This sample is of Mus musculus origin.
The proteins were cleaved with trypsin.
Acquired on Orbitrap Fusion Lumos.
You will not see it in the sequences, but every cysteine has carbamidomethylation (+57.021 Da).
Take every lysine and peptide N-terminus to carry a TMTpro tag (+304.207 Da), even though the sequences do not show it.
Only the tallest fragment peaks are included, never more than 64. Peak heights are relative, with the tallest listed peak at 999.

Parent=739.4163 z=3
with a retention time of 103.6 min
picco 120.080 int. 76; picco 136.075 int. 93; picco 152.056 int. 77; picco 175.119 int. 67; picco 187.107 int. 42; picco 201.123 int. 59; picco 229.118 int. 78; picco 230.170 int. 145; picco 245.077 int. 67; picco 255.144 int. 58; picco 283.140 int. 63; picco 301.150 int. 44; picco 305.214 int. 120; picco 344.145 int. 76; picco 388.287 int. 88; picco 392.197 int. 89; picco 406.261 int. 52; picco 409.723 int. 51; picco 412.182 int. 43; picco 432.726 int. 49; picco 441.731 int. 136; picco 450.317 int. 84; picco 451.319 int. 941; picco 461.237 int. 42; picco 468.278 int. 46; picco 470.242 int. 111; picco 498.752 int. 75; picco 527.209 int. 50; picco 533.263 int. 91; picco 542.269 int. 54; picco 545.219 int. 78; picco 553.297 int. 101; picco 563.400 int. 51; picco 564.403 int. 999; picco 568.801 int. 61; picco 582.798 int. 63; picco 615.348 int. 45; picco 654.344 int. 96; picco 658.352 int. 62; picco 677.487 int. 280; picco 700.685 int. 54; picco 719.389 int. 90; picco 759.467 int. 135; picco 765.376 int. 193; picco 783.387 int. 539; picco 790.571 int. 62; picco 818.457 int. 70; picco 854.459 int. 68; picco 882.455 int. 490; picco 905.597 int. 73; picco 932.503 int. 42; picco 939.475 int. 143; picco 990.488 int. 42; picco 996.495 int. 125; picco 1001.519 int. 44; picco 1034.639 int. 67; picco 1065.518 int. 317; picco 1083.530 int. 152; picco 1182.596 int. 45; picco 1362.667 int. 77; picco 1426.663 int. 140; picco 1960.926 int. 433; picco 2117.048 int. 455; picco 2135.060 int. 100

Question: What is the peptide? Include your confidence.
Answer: TM[Oxidation]TEVGGSVEDLILK (0.99)

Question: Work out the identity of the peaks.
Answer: 451.319 = y(1) | 564.403 = y(2) | 677.487 = y(3) | 790.571 = y(4) | 905.597 = y(5) | 1034.639 = y(6) | 406.261 = b(1) | 553.297 = b(2) | 654.344 = b(3) | 783.387 = b(4) | 882.455 = b(5) | 939.475 = b(6) | 996.495 = b(7) | 1083.530 = b(8) | 1182.596 = b(9) | 1426.663 = b(11) | 719.389 = b(4)-CH4SO | 765.376 = b(4)-H2O | 818.457 = b(5)-CH4SO | 932.503 = b(7)-CH4SO | 1065.518 = b(8)-H2O | 1362.667 = b(11)-CH4SO | 854.459 = a(5) | 187.107 = internal SV | 201.123 = internal EV-CO | 229.118 = internal EV | 245.077 = internal ED | 301.150 = internal VGGS | 344.145 = internal VED | 305.214 = tag ion

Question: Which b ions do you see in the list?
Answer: b1, b2, b3, b4, b5, b6, b7, b8, b9 and b11.

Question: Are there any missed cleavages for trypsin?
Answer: Missed cleavages: none.